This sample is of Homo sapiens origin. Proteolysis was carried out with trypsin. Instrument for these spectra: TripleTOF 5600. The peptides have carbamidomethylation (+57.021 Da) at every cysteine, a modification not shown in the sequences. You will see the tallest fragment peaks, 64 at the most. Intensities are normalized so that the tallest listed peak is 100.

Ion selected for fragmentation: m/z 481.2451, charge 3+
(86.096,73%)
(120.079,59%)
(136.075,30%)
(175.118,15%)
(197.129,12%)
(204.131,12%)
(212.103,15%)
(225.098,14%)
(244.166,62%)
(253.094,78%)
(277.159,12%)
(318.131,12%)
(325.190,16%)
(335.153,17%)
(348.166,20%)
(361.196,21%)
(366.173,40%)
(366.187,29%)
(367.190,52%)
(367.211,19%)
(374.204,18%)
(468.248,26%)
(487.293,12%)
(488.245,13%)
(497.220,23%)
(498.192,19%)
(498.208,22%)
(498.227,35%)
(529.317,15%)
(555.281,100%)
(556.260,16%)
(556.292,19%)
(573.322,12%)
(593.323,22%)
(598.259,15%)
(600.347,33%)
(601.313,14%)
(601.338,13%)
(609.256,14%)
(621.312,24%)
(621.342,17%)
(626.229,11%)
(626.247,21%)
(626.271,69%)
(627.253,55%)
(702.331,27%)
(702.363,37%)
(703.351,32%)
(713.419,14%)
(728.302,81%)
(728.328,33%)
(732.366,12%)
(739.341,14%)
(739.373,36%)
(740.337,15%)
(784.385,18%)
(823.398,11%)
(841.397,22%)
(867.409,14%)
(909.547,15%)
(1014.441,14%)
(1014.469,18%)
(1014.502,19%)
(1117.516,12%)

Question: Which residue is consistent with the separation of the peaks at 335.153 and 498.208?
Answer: Gap: 163.055 | Match: tyrosine (Y) | Residue mass: 163.063

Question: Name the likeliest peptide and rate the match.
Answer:
  GGPIYIITEYCR	confident, 99%

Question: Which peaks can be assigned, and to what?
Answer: [(175.118, "y_1"), (335.153, "y_2"), (498.208, "y_3"), (627.253, "y_4"), (728.302, "y_5"), (841.397, "y_6"), (1117.516, "y_8"), (212.103, "b_3"), (325.190, "b_4"), (488.245, "b_5"), (601.338, "b_6"), (609.256, "y_4-H2O"), (374.204, "internal PIY"), (487.293, "internal PIYI"), (86.096, "imm. L/I"), (136.075, "imm. Y")]